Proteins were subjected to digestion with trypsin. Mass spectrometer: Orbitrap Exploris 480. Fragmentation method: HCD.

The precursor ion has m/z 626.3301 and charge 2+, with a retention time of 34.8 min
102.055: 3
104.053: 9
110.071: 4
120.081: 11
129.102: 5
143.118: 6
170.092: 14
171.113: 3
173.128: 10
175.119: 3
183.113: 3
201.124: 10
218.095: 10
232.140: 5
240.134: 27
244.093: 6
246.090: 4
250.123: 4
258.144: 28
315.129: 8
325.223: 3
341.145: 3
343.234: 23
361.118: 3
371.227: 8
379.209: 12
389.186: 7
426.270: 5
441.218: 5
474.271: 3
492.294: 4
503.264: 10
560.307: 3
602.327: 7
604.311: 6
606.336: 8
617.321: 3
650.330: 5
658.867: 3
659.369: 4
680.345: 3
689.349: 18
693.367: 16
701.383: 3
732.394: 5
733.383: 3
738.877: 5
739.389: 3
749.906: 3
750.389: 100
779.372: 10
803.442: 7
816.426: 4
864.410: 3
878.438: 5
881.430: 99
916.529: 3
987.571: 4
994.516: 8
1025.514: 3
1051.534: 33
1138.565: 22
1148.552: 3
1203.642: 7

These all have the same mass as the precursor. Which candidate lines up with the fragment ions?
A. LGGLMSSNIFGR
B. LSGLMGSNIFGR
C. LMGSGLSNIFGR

Selected: B, LSGLMGSNIFGR.

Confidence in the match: confident
Matched peaks:
immonium M: 104.053
immonium F: 120.081
int(GL-CO): 143.118
int(GL): 171.113
a2+: 173.128
y1+: 175.119
b2-H2O+: 183.113
b2+: 201.124
y2+: 232.140
b3-H2O+: 240.134
b3+: 258.144
a4+: 343.234
b4+: 371.227
y3+: 379.209
int(SGLM): 389.186
y8++: 441.218
y4+: 492.294
y5+: 606.336
prec-H2O++: 617.321
y6+: 693.367
y7+: 750.389
y8-NH3+: 864.410
y8+: 881.430
y9+: 994.516
y10+: 1051.534
y11+: 1138.565
Another precursor seems to contribute: HIYRHTPTLEEVFVEMTRKD (4+, m/z 626.07): y5+ 650.330, y6+ 779.372, y7+ 878.438, y8+ 1025.514